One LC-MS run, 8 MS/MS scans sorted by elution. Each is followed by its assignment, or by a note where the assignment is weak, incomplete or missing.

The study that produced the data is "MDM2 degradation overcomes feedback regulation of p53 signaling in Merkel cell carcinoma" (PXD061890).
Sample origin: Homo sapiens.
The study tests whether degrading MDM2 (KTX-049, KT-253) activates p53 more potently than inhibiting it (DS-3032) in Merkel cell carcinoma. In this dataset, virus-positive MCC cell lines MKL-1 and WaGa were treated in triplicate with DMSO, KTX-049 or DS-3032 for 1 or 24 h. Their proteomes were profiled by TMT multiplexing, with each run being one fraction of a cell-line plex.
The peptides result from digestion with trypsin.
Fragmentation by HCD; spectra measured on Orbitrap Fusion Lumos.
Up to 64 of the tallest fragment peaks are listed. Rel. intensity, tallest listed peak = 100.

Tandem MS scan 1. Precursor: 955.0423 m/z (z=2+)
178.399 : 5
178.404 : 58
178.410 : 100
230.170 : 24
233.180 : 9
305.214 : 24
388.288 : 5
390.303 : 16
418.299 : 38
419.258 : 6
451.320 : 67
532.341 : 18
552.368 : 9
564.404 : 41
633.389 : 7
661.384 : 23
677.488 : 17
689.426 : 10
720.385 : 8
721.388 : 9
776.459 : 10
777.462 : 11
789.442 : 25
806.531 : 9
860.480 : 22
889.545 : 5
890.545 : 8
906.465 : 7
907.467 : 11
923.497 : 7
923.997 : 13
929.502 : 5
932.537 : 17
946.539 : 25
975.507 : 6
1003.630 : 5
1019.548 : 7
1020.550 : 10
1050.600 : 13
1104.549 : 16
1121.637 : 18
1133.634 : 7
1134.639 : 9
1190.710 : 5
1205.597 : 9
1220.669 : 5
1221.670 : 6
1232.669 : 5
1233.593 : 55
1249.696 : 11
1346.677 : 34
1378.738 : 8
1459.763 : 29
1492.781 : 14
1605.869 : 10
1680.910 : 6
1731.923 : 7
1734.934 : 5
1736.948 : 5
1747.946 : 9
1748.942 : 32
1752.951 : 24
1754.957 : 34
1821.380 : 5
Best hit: (tmtpro)-NTAEWLLSHTK(tmtpro) via the M+1 peak
Conf.: fairly high
Fragment ions:
178.399 : 5 <none>
178.404 : 58 <none>
178.410 : 100 <none>
230.170 : 24 <none>
233.180 : 9 <none>
305.214 : 24 <cleaved tag>
388.288 : 5 <none>
390.303 : 16 <none>
418.299 : 38 <none>
419.258 : 6 <b1>
451.320 : 67 <y1>
532.341 : 18 <none>
552.368 : 9 <y2>
564.404 : 41 <none>
633.389 : 7 <none>
661.384 : 23 <none>
677.488 : 17 <none>
689.426 : 10 <y3>
720.385 : 8 <b4>
721.388 : 9 <b4 iso1>
776.459 : 10 <y4>
777.462 : 11 <y4 iso1>
789.442 : 25 <none>
806.531 : 9 <none>
860.480 : 22 <none>
889.545 : 5 <y5>
890.545 : 8 <y5 iso1>
906.465 : 7 <b5>
907.467 : 11 <b5 iso1>
923.497 : 7 <none>
923.997 : 13 <none>
929.502 : 5 <none>
932.537 : 17 <none>
946.539 : 25 <none>
975.507 : 6 <none>
1003.630 : 5 <none>
1019.548 : 7 <b6>
1020.550 : 10 <b6 iso1>
1050.600 : 13 <none>
1104.549 : 16 <none>
1121.637 : 18 <none>
1133.634 : 7 <none>
1134.639 : 9 <none>
1190.710 : 5 <none>
1205.597 : 9 <none>
1220.669 : 5 <none>
1221.670 : 6 <none>
1232.669 : 5 <none>
1233.593 : 55 <none>
1249.696 : 11 <none>
1346.677 : 34 <none>
1378.738 : 8 <none>
1459.763 : 29 <none>
1492.781 : 14 <none>
1605.869 : 10 <none>
1680.910 : 6 <none>
1731.923 : 7 <none>
1734.934 : 5 <none>
1736.948 : 5 <none>
1747.946 : 9 <none>
1748.942 : 32 <none>
1752.951 : 24 <none>
1754.957 : 34 <none>
1821.380 : 5 <none>

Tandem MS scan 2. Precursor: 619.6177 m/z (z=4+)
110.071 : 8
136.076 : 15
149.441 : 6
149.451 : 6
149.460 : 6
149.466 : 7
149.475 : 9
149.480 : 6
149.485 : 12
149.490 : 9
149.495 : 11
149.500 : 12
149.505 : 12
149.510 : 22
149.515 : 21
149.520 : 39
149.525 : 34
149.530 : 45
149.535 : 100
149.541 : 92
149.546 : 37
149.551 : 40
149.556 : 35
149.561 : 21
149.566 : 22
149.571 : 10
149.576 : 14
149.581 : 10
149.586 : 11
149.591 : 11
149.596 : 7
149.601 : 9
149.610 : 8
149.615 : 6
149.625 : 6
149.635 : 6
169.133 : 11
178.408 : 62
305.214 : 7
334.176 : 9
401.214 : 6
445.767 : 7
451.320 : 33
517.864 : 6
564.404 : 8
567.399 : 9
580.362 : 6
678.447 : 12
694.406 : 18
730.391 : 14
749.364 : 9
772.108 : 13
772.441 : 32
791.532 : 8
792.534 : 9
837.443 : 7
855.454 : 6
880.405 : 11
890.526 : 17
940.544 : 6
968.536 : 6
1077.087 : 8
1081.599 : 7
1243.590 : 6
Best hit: no confident match

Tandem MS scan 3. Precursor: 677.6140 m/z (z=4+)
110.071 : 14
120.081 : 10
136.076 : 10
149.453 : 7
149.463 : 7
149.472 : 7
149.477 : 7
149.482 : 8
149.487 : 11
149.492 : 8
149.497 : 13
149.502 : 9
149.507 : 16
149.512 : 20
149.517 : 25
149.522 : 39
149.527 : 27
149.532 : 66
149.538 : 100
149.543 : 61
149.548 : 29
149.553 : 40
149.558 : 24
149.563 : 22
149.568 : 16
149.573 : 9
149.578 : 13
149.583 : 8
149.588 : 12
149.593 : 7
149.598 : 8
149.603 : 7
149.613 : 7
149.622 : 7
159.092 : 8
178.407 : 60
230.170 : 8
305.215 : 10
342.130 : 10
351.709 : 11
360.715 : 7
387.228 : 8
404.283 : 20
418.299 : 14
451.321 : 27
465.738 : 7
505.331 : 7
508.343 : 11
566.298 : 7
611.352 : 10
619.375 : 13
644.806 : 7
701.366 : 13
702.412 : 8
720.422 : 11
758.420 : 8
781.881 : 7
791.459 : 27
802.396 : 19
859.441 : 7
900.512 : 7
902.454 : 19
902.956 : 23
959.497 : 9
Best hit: no reliable match

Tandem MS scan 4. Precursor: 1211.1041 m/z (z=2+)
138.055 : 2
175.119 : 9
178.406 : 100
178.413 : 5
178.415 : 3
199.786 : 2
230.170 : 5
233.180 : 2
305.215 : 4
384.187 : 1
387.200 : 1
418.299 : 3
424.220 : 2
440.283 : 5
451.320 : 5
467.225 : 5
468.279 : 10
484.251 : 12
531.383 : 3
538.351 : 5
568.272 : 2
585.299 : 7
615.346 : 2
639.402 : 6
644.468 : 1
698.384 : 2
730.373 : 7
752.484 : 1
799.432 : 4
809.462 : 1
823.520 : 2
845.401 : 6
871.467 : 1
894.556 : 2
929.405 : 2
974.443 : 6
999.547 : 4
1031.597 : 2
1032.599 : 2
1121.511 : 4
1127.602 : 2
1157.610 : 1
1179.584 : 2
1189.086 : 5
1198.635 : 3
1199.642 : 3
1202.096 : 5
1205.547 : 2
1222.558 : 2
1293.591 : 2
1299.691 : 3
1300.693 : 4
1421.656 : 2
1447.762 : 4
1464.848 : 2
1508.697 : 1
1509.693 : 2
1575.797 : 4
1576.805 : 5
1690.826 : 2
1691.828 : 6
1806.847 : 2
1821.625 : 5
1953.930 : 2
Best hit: (tmtpro)-YFDDEFTAQSITITPPDR via the M+1 peak
Conf.: high
Fragment ions:
138.055 : 2 <none>
175.119 : 9 <y1>
178.406 : 100 <none>
178.413 : 5 <none>
178.415 : 3 <none>
199.786 : 2 <none>
230.170 : 5 <none>
233.180 : 2 <none>
305.215 : 4 <cleaved tag>
384.187 : 1 <none>
387.200 : 1 <y3>
418.299 : 3 <none>
424.220 : 2 <none>
440.283 : 5 <a1>
451.320 : 5 <none>
467.225 : 5 <y4-NH3>
468.279 : 10 <b1>
484.251 : 12 <y4>
531.383 : 3 <none>
538.351 : 5 <none>
568.272 : 2 <y5-NH3>
585.299 : 7 <y5>
615.346 : 2 <b2>
639.402 : 6 <none>
644.468 : 1 <none>
698.384 : 2 <y6>
730.373 : 7 <b3>
752.484 : 1 <none>
799.432 : 4 <y7>
809.462 : 1 <none>
823.520 : 2 <none>
845.401 : 6 <b4>
871.467 : 1 <none>
894.556 : 2 <none>
929.405 : 2 <none>
974.443 : 6 <b5>
999.547 : 4 <y9>
1031.597 : 2 <none>
1032.599 : 2 <none>
1121.511 : 4 <b6>
1127.602 : 2 <y10>
1157.610 : 1 <none>
1179.584 : 2 <none>
1189.086 : 5 <none>
1198.635 : 3 <y11>
1199.642 : 3 <y11 iso1>
1202.096 : 5 <prec-NH3^2>
1205.547 : 2 <none>
1222.558 : 2 <b7>
1293.591 : 2 <b8>
1299.691 : 3 <y12>
1300.693 : 4 <y12 iso1>
1421.656 : 2 <b9>
1447.762 : 4 <none>
1464.848 : 2 <none>
1508.697 : 1 <b10>
1509.693 : 2 <b10 iso1>
1575.797 : 4 <y14>
1576.805 : 5 <y14 iso1>
1690.826 : 2 <y15>
1691.828 : 6 <y15 iso1>
1806.847 : 2 <none>
1821.625 : 5 <none>
1953.930 : 2 <none>

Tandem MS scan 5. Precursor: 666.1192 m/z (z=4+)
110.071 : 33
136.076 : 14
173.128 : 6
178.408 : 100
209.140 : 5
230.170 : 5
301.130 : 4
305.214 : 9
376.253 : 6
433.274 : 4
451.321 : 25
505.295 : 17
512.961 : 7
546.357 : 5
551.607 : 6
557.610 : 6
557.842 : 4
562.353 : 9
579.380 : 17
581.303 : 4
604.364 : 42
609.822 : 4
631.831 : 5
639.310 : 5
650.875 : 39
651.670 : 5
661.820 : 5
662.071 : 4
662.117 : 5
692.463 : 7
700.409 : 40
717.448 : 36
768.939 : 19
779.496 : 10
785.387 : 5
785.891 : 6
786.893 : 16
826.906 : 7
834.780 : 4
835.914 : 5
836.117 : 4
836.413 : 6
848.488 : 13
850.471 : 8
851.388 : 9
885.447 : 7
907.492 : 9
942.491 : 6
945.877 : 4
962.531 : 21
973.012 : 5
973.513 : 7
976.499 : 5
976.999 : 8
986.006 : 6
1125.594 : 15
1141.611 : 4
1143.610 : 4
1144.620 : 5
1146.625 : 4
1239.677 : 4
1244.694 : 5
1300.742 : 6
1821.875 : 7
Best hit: (tmtpro)-AEVIMNYHVGETVLSLQK(tmtpro) plus a sodium ion in place of a proton (+21.982 Da), site not determined
Conf.: fairly high
Fragment ions:
110.071 : 33 <H immonium>
136.076 : 14 <Y immonium>
173.128 : 6 <none>
178.408 : 100 <none>
209.140 : 5 <none>
230.170 : 5 <none>
301.130 : 4 <internal YH>
305.214 : 9 <cleaved tag>
376.253 : 6 <b1>
433.274 : 4 <none>
451.321 : 25 <y1>
505.295 : 17 <b2>
512.961 : 7 <y11^3>
546.357 : 5 <none>
551.607 : 6 <none>
557.610 : 6 <none>
557.842 : 4 <none>
562.353 : 9 <y2-NH3>
579.380 : 17 <y2>
581.303 : 4 <none>
604.364 : 42 <b3>
609.822 : 4 <none>
631.831 : 5 <b8^2>
639.310 : 5 <none>
650.875 : 39 <y9^2>
651.670 : 5 <none>
661.820 : 5 <none>
662.071 : 4 <none>
662.117 : 5 <none>
692.463 : 7 <y3>
700.409 : 40 <y10^2>
717.448 : 36 <b4>
768.939 : 19 <y11^2>
779.496 : 10 <y4>
785.387 : 5 <b11^2>
785.891 : 6 <b11^2 iso1>
786.893 : 16 <none>
826.906 : 7 <b12-H2O^2>
834.780 : 4 <none>
835.914 : 5 <b12^2>
836.117 : 4 <none>
836.413 : 6 <b12^2 iso1>
848.488 : 13 <b5>
850.471 : 8 <y12^2>
851.388 : 9 <none>
885.447 : 7 <b13^2>
907.492 : 9 <y13^2>
942.491 : 6 <none>
945.877 : 4 <none>
962.531 : 21 <b6>
973.012 : 5 <y14^2>
973.513 : 7 <y14^2 iso1>
976.499 : 5 <b15-H2O^2>
976.999 : 8 <b15-NH3^2>
986.006 : 6 <none>
1125.594 : 15 <b7>
1141.611 : 4 <none>
1143.610 : 4 <y17^2>
1144.620 : 5 <none>
1146.625 : 4 <none>
1239.677 : 4 <none>
1244.694 : 5 <none>
1300.742 : 6 <y9>
1821.875 : 7 <none>

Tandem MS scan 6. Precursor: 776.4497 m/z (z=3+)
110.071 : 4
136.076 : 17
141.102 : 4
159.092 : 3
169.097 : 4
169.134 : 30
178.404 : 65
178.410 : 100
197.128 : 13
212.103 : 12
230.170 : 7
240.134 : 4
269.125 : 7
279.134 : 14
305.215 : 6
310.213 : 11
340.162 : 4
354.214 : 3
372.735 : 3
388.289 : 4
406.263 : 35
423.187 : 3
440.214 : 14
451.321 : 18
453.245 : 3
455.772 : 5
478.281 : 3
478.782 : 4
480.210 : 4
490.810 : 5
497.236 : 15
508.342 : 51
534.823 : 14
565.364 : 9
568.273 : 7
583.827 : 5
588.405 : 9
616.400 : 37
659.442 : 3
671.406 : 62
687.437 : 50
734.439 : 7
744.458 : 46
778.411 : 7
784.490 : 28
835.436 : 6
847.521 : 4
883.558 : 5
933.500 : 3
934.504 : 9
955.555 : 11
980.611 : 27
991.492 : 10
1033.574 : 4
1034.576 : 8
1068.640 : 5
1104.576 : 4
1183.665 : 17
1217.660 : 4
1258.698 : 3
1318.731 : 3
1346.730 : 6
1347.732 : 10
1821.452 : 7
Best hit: (tmtpro)-TPLAGPNIDYPVLYGK(tmtpro) via the M+1 peak
Conf.: high
Fragment ions:
110.071 : 4 <none>
136.076 : 17 <Y immonium>
141.102 : 4 <none>
159.092 : 3 <none>
169.097 : 4 <none>
169.134 : 30 <internal PV-CO>
178.404 : 65 <none>
178.410 : 100 <none>
197.128 : 13 <internal PV>
212.103 : 12 <internal PN>
230.170 : 7 <none>
240.134 : 4 <none>
269.125 : 7 <internal GPN>
279.134 : 14 <none>
305.215 : 6 <cleaved tag>
310.213 : 11 <internal PVL>
340.162 : 4 <internal AGPN>
354.214 : 3 <none>
372.735 : 3 <none>
388.289 : 4 <none>
406.263 : 35 <b1>
423.187 : 3 <none>
440.214 : 14 <internal PNID>
451.321 : 18 <y1>
453.245 : 3 <none>
455.772 : 5 <none>
478.281 : 3 <none>
478.782 : 4 <none>
480.210 : 4 <none>
490.810 : 5 <y6^2>
497.236 : 15 <none>
508.342 : 51 <y2>
534.823 : 14 <none>
565.364 : 9 <none>
568.273 : 7 <none>
583.827 : 5 <none>
588.405 : 9 <a3>
616.400 : 37 <b3>
659.442 : 3 <a4>
671.406 : 62 <y3>
687.437 : 50 <b4>
734.439 : 7 <none>
744.458 : 46 <b5>
778.411 : 7 <none>
784.490 : 28 <y4>
835.436 : 6 <none>
847.521 : 4 <none>
883.558 : 5 <y5>
933.500 : 3 <none>
934.504 : 9 <none>
955.555 : 11 <b7>
980.611 : 27 <y6>
991.492 : 10 <none>
1033.574 : 4 <none>
1034.576 : 8 <none>
1068.640 : 5 <b8>
1104.576 : 4 <none>
1183.665 : 17 <b9>
1217.660 : 4 <none>
1258.698 : 3 <y8>
1318.731 : 3 <a10>
1346.730 : 6 <b10>
1347.732 : 10 <b10 iso1>
1821.452 : 7 <none>

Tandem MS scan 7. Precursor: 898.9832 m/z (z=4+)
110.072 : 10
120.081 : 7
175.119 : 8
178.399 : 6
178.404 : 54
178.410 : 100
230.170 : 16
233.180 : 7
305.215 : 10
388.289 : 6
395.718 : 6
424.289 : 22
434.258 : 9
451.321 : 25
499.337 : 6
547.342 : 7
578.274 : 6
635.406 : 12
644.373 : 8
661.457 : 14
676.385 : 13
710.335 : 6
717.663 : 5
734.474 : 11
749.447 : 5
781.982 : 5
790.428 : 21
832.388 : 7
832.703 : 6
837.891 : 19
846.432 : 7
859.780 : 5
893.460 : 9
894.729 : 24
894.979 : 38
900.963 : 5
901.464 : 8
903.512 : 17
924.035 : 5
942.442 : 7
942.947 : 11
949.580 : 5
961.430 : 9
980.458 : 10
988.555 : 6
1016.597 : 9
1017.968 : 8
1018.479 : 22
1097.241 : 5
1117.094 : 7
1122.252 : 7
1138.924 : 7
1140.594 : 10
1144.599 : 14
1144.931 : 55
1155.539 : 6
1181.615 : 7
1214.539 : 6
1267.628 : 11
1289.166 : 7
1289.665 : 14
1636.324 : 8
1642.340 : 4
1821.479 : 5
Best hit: (tmtpro)-ELENLLSQEEEENIVLEEENK(tmtpro)K(tmtpro) with a sodium ion in place of a proton (+21.982 Da); the site is not settled
Conf.: fairly high
Fragment ions:
110.072 : 10 <none>
120.081 : 7 <none>
175.119 : 8 <none>
178.399 : 6 <none>
178.404 : 54 <none>
178.410 : 100 <none>
230.170 : 16 <none>
233.180 : 7 <none>
305.215 : 10 <cleaved tag>
388.289 : 6 <none>
395.718 : 6 <none>
424.289 : 22 <none>
434.258 : 9 <b1>
451.321 : 25 <y1>
499.337 : 6 <y3^2>
547.342 : 7 <b2>
578.274 : 6 <none>
635.406 : 12 <none>
644.373 : 8 <none>
661.457 : 14 <none>
676.385 : 13 <b3>
710.335 : 6 <none>
717.663 : 5 <none>
734.474 : 11 <none>
749.447 : 5 <y7^2>
781.982 : 5 <none>
790.428 : 21 <b4>
832.388 : 7 <none>
832.703 : 6 <none>
837.891 : 19 <none>
846.432 : 7 <none>
859.780 : 5 <y16^3>
893.460 : 9 <none>
894.729 : 24 <prec-NH3^4>
894.979 : 38 <prec-NH3^4 iso1>
900.963 : 5 <none>
901.464 : 8 <none>
903.512 : 17 <b5>
924.035 : 5 <none>
942.442 : 7 <none>
942.947 : 11 <none>
949.580 : 5 <none>
961.430 : 9 <none>
980.458 : 10 <none>
988.555 : 6 <none>
1016.597 : 9 <b6>
1017.968 : 8 <none>
1018.479 : 22 <none>
1097.241 : 5 <none>
1117.094 : 7 <y13^2>
1122.252 : 7 <none>
1138.924 : 7 <none>
1140.594 : 10 <none>
1144.599 : 14 <none>
1144.931 : 55 <none>
1155.539 : 6 <none>
1181.615 : 7 <y14^2>
1214.539 : 6 <none>
1267.628 : 11 <none>
1289.166 : 7 <y16^2>
1289.665 : 14 <y16^2 iso1>
1636.324 : 8 <none>
1642.340 : 4 <none>
1821.479 : 5 <none>

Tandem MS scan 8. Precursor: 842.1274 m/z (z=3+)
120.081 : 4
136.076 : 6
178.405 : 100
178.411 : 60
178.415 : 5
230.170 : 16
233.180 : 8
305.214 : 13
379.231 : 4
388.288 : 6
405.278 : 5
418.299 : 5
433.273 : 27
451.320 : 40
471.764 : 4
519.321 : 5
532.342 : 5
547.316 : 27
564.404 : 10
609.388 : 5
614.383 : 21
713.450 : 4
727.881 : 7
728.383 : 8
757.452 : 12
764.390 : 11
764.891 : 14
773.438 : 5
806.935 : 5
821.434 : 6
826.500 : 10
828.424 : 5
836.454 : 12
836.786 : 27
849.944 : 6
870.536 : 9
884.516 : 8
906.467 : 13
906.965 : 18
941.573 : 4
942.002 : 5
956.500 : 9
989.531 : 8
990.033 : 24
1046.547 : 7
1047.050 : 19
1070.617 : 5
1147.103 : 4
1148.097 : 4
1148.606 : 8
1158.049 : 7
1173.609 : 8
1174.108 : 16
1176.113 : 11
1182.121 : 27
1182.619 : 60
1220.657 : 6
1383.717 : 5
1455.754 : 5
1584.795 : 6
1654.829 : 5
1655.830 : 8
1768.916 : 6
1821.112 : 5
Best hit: no peptide assigned